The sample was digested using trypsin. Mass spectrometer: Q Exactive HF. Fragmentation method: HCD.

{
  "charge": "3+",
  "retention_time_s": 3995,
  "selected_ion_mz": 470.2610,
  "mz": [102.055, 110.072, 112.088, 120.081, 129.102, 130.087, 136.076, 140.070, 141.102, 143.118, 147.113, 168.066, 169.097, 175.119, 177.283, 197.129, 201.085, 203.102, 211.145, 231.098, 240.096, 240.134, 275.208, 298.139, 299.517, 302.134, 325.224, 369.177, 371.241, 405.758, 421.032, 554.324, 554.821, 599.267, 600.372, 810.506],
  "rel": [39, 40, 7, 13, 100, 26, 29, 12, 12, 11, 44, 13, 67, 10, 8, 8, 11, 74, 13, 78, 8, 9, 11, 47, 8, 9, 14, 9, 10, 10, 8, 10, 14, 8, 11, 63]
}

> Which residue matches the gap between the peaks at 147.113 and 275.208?
Gap 128.095: lysine (K), residue mass 128.095.

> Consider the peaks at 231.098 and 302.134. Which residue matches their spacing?
That is a gap of 71.036, so it matches alanine (A) (residue mass 71.037).

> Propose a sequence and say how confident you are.
- TEAPAEPLEPVKK: 0.99

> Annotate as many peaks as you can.
102.055 = imm. E, 129.102 = y1-H2O+, 130.087 = y1-NH3+, 147.113 = y1+, 203.102 = a2+, 231.098 = b2+, 240.134 = int(APA), 275.208 = y2+, 298.139 = int(EAP), 302.134 = b3+, 325.224 = int(PVK), 369.177 = int(EAPA), 405.758 = y7++, 554.324 = y10++, 599.267 = b6+, 600.372 = y5+, 810.506 = y7+

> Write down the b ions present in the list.
b2, b3 and b6.

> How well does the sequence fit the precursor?
The theoretical value, m/z 470.2609, yields a relative error of +0.2 ppm.

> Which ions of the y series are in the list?
y1, y2, y5, y7 and y10.